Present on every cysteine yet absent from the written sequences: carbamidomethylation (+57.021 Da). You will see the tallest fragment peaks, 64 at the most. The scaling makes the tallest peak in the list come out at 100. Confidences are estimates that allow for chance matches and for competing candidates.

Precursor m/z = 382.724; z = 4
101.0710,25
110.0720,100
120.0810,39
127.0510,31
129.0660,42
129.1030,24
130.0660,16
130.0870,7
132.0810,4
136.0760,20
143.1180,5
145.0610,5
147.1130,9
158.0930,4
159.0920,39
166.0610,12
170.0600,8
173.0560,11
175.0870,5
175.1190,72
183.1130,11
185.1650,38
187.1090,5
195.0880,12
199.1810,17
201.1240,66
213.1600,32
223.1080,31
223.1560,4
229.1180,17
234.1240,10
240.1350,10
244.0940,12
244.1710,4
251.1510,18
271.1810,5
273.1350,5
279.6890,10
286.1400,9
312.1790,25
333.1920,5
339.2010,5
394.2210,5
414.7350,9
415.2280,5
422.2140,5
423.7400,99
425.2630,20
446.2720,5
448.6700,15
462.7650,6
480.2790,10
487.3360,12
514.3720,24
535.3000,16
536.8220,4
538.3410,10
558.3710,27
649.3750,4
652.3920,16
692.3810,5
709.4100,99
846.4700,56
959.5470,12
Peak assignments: 175.1190 = y1 +R, 312.1790 = y2 +H, 425.2630 = y3 +L, 538.3410 = y4 +I, 652.3920 = y5 +N, 709.4100 = y6 +G, 846.4700 = y7 +H, 423.7400 = y7^2, 959.5470 = y8 +I, 480.2790 = y8^2, 536.8220 = y9^2 +L, 129.0660 = b2 +AG, 244.0940 = b3 +D, 158.0930 = y1-NH3, 692.3810 = y6-NH3, 415.2280 = y7-NH3^2, 101.0710 = a2, 145.0610 = int. GD-CO, 173.0560 = int. GD, 185.1650 = int. LV-CO, 195.0880 = int. HG, 201.1240 = int. DL-CO, 213.1600 = int. LV, 223.1560 = int. IH-CO, 229.1180 = int. DL, 251.1510 = int. IH, 286.1400 = int. GDL, 422.2140 = int. IHGN, 110.0720 = imm(H)
Likeliest peptide: AGDLVLIHGNILHR (prob. 99%)
Mods: none | Bond coverage: 11 of 13 | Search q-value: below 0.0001 | Observed mass: 1526.867 Da

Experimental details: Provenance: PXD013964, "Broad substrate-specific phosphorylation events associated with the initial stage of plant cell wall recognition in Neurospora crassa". The material is from Neurospora crassa. Experimental condition: strain: FGSC 2489; genotype: wild type; medium: Vogel's salts, pre-grown on 2% sucrose; treatment: D-galacturonic acid + L-rhamnose; dose: 1 mM each; time: 2 minute. For digestion, trypsin was used. Which instrument? Q Exactive.